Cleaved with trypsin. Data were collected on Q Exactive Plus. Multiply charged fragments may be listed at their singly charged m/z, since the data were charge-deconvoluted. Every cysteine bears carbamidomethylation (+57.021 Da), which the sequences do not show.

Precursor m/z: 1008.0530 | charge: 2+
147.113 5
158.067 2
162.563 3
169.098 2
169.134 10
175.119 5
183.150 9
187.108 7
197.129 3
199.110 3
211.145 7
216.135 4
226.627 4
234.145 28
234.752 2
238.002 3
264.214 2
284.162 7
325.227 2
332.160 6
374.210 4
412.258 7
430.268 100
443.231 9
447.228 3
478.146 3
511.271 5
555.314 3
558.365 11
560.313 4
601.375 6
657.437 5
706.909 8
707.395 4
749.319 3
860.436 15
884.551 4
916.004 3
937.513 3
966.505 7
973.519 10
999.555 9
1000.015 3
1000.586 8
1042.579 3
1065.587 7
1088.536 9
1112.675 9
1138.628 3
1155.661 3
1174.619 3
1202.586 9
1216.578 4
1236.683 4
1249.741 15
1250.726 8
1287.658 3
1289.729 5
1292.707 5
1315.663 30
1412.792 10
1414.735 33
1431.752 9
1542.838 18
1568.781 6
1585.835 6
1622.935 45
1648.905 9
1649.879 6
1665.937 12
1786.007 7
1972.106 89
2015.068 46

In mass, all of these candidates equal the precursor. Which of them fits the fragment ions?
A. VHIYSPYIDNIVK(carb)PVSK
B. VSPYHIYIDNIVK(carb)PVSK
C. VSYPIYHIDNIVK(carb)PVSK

Answer: C

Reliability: 90%
Explained peaks:
mz,ion
147.11,y1
234.15,y2
430.27,y4
601.38,y5
1042.58,y9
1155.66,y10
1292.71,y11
1665.94,y14
187.11,b2
447.23,b4
560.31,b5
860.44,b7
973.52,b8
1088.54,b9
1202.59,b10
1315.66,b11
1414.74,b12
1585.84,b13
216.14,y2-H2O
412.26,y4-H2O
1138.63,y10-NH3
1648.91,y14-NH3
169.10,b2-H2O
332.16,b3-H2O
1568.78,b13-NH3
999.56,prec-NH3++
169.13,int(PV-CO)
183.15,int(PI-CO)
197.13,int(PV)
211.15,int(PI)
284.16,int(PVS)
374.21,int(YPI)